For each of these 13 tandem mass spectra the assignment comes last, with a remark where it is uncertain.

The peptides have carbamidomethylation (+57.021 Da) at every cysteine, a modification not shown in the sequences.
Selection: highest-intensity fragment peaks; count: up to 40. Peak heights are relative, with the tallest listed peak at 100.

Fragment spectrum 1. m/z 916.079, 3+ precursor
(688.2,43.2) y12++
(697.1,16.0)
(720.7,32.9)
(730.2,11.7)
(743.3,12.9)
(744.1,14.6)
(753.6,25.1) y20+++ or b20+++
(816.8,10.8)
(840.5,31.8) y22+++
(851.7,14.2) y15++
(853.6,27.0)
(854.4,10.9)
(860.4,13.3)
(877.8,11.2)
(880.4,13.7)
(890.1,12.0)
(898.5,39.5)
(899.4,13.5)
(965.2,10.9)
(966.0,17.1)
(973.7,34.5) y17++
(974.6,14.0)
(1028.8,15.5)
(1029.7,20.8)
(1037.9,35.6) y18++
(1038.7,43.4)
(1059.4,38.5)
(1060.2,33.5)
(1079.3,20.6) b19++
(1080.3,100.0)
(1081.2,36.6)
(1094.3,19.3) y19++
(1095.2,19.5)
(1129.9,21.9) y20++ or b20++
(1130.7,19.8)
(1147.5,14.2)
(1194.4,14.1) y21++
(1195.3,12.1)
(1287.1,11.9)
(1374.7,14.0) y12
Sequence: DLMEALQDEAKQPAGFCHDTAQDR, probability 90%
Modifications: only the fixed ones

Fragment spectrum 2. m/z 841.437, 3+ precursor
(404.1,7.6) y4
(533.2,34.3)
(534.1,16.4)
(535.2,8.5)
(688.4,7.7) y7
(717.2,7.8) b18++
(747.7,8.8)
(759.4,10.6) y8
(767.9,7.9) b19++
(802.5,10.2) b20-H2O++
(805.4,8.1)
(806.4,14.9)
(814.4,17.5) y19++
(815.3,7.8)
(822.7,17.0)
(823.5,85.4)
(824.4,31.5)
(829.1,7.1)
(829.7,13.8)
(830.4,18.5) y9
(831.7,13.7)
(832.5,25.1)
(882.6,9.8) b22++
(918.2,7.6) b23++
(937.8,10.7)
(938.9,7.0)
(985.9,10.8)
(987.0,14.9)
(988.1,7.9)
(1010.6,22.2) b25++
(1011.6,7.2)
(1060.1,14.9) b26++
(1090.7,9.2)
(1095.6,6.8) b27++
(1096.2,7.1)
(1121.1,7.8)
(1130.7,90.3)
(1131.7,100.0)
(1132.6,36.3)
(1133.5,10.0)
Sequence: APGAPSSVAGTPAAVAGATSAAANAVAASR, probability 60%

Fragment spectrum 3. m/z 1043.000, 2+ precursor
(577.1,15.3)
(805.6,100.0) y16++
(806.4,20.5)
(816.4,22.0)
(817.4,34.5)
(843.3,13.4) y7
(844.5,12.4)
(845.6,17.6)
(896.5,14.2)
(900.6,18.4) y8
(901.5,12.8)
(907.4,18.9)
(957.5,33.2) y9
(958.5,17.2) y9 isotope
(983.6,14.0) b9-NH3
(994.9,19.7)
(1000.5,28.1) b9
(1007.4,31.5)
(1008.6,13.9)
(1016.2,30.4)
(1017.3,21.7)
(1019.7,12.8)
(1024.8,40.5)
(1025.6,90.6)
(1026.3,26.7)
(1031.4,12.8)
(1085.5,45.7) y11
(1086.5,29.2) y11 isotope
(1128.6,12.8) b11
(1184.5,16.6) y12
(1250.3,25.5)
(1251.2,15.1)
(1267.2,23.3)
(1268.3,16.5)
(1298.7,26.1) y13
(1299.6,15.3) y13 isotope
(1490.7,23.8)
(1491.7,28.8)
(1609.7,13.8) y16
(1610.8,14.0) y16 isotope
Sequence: DDNMIVVNVGAGGPELEAER, probability 90%
Modifications: none

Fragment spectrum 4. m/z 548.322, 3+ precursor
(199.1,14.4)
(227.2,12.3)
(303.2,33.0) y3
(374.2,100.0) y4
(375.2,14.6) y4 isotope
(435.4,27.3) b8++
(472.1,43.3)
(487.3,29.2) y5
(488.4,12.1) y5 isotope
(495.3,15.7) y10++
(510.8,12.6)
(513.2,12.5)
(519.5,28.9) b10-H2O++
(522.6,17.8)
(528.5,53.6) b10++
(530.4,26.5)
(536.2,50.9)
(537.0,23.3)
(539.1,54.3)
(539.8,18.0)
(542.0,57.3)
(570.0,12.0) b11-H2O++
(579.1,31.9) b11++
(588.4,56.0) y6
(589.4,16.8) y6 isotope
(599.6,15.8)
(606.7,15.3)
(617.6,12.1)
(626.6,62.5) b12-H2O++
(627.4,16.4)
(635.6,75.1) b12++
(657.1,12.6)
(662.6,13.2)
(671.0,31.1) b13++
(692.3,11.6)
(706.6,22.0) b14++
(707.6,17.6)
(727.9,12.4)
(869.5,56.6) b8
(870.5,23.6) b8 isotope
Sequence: GKLLLENTSVTIAAGR, probability 90%
Modifications: none

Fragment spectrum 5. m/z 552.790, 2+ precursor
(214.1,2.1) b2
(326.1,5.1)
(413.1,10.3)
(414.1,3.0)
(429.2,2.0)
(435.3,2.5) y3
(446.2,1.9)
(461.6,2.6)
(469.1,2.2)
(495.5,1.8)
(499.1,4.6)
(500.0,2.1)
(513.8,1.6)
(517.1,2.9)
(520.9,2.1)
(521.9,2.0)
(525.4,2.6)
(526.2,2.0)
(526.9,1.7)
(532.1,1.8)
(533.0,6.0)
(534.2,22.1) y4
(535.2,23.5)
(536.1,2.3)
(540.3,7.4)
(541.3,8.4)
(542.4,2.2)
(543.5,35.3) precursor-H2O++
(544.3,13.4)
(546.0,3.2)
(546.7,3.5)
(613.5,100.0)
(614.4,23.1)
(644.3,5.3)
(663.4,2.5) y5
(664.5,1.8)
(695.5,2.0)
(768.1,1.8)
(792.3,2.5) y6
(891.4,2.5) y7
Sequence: VNVEEVLM[Oxidation]R, probability 99%
Modifications: oxidation on M8

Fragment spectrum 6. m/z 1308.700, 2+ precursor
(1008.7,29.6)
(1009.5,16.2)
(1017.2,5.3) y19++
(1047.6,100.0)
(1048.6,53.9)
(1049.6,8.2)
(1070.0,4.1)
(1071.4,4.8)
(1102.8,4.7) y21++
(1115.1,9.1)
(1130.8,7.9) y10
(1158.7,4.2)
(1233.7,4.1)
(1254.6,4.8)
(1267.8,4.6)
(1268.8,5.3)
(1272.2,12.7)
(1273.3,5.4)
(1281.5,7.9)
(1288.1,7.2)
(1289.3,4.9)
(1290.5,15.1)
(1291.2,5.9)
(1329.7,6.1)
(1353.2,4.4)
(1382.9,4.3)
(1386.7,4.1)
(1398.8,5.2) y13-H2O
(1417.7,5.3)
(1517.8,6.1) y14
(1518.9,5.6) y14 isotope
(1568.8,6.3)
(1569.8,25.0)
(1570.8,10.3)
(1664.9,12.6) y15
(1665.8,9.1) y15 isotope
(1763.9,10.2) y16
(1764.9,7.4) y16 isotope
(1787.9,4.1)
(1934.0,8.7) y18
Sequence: GLLEGNVGIVFTNGDLSQVKDEIAK, probability 90%
Modifications: none

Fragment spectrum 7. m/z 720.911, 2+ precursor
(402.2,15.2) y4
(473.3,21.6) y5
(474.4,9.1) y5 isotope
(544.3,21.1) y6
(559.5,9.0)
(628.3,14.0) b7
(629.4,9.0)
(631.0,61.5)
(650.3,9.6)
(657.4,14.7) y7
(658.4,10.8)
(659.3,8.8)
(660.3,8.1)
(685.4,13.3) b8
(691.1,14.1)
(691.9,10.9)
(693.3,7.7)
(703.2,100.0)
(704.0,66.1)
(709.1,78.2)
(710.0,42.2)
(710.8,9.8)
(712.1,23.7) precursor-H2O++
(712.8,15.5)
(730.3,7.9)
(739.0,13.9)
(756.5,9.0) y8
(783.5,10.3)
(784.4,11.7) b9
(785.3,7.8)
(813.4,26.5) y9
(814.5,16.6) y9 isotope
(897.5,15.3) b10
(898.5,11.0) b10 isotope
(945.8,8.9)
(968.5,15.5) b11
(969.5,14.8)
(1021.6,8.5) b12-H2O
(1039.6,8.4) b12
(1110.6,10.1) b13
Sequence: TAAEAALGVLAAAVGR, probability 90%
Modifications: none

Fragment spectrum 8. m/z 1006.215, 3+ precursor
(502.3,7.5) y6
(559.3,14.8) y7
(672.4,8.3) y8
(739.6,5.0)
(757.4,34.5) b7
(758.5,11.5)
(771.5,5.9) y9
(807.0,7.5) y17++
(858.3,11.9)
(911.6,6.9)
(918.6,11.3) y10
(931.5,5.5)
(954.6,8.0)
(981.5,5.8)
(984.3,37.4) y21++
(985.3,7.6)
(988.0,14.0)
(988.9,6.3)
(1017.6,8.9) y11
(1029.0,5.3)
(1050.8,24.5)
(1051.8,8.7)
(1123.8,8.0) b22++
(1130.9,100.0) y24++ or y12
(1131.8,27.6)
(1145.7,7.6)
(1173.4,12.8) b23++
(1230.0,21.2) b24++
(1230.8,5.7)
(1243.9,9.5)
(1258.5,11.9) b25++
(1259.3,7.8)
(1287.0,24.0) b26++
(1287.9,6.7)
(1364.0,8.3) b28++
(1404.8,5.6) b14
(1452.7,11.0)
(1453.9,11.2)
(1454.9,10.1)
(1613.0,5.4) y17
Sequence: KSEDIALPPVPGSLPADAQIVFVLGGPGSGK, probability 90%
Modifications: none

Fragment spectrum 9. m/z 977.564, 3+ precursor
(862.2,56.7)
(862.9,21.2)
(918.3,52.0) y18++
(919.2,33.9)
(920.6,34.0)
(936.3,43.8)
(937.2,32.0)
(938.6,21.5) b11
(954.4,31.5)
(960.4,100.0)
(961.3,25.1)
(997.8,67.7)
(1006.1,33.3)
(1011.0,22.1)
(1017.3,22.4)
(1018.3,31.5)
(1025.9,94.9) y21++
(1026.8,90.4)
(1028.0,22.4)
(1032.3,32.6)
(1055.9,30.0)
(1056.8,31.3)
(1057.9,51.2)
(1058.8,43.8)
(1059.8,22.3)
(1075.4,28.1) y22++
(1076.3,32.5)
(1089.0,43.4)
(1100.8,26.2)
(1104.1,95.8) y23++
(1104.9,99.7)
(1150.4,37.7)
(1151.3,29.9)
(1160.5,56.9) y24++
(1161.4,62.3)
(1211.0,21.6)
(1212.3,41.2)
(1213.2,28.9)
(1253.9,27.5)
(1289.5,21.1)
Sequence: AALVASVLGVGSALGAQVVSGRPVPLSLDAR, probability 60%

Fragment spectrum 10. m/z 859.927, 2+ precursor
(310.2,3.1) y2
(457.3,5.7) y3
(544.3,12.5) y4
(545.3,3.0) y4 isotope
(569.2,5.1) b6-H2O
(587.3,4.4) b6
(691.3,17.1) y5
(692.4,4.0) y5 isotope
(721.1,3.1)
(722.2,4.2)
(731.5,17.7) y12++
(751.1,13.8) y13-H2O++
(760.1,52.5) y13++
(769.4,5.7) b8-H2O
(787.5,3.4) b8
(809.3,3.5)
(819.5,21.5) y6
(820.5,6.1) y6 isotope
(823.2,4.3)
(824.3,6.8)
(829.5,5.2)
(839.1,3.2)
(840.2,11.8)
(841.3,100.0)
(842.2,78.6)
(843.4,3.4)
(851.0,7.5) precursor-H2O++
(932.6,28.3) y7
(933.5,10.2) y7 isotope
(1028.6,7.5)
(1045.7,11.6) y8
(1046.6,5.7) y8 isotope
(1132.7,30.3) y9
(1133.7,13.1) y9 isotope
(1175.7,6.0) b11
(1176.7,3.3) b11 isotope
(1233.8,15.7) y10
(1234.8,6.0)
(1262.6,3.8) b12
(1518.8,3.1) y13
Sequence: AEGPMTSILQFSFYK, probability 99%
Modifications: none

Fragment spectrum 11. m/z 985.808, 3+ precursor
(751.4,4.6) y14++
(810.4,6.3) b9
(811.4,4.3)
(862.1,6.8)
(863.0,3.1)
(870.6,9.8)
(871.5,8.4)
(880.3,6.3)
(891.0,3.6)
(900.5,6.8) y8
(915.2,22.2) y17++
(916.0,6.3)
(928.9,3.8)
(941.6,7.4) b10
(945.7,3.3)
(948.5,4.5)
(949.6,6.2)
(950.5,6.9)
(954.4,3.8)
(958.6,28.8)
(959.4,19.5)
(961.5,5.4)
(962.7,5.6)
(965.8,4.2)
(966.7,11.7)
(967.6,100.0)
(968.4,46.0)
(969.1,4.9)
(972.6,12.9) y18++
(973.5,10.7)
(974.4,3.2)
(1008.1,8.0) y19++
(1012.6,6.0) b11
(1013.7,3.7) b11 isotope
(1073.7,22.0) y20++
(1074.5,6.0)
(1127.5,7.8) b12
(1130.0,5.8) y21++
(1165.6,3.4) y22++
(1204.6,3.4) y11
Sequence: AAPTTLAALMADPDDPLSGCSPEDLSLAR, probability 90%
Modifications: only the fixed ones

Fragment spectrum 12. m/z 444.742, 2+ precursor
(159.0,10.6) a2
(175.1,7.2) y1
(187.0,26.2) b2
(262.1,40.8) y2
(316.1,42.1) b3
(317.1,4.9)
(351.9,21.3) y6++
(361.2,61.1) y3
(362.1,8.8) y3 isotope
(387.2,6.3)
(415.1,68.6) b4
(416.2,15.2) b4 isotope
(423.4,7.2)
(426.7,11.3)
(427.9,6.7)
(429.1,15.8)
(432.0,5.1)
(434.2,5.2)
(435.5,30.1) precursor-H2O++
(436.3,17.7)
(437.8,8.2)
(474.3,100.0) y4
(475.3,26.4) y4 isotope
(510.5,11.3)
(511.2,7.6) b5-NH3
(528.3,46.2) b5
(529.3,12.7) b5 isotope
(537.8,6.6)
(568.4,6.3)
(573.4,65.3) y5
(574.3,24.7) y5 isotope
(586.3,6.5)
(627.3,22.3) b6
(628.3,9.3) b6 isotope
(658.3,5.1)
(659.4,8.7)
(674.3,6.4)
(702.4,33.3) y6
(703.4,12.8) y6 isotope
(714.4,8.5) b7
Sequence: DAEVLVSR, probability 99%
Modifications: none

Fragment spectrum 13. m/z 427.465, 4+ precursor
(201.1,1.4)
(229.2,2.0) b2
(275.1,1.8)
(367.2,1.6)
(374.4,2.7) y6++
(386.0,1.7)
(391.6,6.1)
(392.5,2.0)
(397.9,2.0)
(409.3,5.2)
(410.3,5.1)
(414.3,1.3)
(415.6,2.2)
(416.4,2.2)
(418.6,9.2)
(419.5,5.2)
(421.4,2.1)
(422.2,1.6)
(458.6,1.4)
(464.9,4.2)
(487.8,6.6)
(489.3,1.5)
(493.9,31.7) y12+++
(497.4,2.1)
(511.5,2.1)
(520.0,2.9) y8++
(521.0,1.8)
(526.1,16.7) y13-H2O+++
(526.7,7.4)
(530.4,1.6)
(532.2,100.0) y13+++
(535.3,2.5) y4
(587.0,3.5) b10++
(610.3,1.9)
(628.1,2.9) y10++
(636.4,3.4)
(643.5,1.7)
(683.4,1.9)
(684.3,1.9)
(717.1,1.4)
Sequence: LDSHSEKYPDLFQK, probability 99%
Modifications: none

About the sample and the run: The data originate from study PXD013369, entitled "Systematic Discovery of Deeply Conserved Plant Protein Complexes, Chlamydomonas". Source organism: Chlamydomonas reinhardtii. Protease used: trypsin. MS2 resolution: low (0.5 m/z tolerance).